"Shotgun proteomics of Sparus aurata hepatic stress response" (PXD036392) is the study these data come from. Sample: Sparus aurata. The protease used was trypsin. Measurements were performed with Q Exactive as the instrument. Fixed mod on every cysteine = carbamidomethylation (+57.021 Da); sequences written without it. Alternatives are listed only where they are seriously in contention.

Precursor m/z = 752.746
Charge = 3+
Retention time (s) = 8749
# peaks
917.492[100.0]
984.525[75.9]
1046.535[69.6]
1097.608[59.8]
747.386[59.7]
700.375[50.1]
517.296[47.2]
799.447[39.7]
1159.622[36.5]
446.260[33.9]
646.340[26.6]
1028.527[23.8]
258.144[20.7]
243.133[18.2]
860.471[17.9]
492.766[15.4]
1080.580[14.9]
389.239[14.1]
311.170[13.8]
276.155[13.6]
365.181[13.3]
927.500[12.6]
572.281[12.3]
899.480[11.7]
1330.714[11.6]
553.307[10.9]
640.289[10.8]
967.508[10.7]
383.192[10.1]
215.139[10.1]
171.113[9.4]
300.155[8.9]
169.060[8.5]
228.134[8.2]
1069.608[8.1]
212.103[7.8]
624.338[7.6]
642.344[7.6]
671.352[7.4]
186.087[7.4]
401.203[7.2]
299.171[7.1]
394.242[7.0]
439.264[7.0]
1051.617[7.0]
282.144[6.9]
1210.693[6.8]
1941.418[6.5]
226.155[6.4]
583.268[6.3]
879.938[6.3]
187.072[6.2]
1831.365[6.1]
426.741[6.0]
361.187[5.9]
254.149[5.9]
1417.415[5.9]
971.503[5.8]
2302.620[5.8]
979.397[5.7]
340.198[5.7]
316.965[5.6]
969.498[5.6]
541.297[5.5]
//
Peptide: KPNVNFVQGLIEGLTEAGLEK (99%)
Mods: none
Formula: C101H166N26O32
Intensity explained: 85%
Protein match: Arsenite methyltransferase (AS3MT, A0A671TWS0)
Species: Sparus aurata
Measured neutral mass: 2255.216 Da
Residues whose order the peaks leave open: K1-P2, E20-K21
Matched peaks: internal-EG-H2O 169.06 | internal-GL 171.11 | internal-QG 186.09 | internal-EG 187.07 | internal-PN 212.10 | internal-LT 215.14 | b2 226.16 | internal-VQ 228.13 | internal-IE 243.13 | y2-H2O 258.14 | y2 276.16 | internal-IEG-H2O 282.14 | internal-QGL 299.17 | internal-IEG 300.16 | internal-PNV 311.17 | b3 340.20 | internal-VNF 361.19 | y3 389.24 | internal-EGLT 401.20 | b4 439.26 | y4 446.26 | b9^2+ 492.77 | y5 517.30 | b5 553.31 | internal-PNVNF 572.28 | y6 646.34 | internal-PNVNFV 671.35 | b6 700.38 | y7 747.39 | b7 799.45 | y8 860.47 | y9-H2O 899.48 | y9 917.49 | b8 927.50 | b9 984.53 | y10-H2O 1028.53 | y10 1046.54 | a10 1069.61 | b10-NH3 1080.58 | b10 1097.61 | y11 1159.62 | b11 1210.69